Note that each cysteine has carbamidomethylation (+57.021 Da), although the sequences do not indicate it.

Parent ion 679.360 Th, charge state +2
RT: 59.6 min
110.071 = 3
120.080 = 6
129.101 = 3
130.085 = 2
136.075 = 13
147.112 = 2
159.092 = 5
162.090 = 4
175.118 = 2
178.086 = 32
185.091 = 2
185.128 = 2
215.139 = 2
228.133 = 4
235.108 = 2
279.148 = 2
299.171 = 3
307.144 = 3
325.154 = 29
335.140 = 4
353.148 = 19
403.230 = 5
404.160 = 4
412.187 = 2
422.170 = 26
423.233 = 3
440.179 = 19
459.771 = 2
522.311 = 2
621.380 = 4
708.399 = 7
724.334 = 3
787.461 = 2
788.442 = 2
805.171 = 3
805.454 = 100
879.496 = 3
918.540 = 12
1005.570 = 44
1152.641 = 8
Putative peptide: [Acetyl]-YFSLPSVVFTR, 99%
Formula: C66H96N14O17 | Calculated mass: 1356.7078 Da | Matched intensity: 87% | Protein: UDP-glucuronosyltransferase 1A10 (UGT1A10, Q9HAW8) | Taxon: Homo sapiens | Measured neutral mass: 1356.705 Da | Stretches of unproven order: F9-T10
Fragment annotation:
110.071 = 3 "unknown"
120.080 = 6 "immonium F"
129.101 = 3 "unknown"
130.085 = 2 "unknown"
136.075 = 13 "immonium Y"
147.112 = 2 "unknown"
159.092 = 5 "unknown"
162.090 = 4 "unknown"
175.118 = 2 "y1"
178.086 = 32 "a1"
185.091 = 2 "int PS"
185.128 = 2 "unknown"
215.139 = 2 "unknown"
228.133 = 4 "unknown"
235.108 = 2 "int FS"
279.148 = 2 "unknown"
299.171 = 3 "unknown"
307.144 = 3 "unknown"
325.154 = 29 "a2"
335.140 = 4 "b2-H2O"
353.148 = 19 "b2"
403.230 = 5 "y7++"
404.160 = 4 "unknown"
412.187 = 2 "a3"
422.170 = 26 "b3-H2O"
423.233 = 3 "y3"
440.179 = 19 "b3"
459.771 = 2 "y8++"
522.311 = 2 "y4"
621.380 = 4 "y5"
708.399 = 7 "y6"
724.334 = 3 "unknown"
787.461 = 2 "unknown"
788.442 = 2 "unknown"
805.171 = 3 "unknown"
805.454 = 100 "y7"
879.496 = 3 "unknown"
918.540 = 12 "y8"
1005.570 = 44 "y9"
1152.641 = 8 "y10"

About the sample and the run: Sample source (organism): Homo sapiens. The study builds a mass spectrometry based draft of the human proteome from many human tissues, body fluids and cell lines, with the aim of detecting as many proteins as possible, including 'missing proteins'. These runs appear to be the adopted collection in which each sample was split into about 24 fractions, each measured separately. Peptides were produced with trypsin as the protease. Fragmentation used: HCD.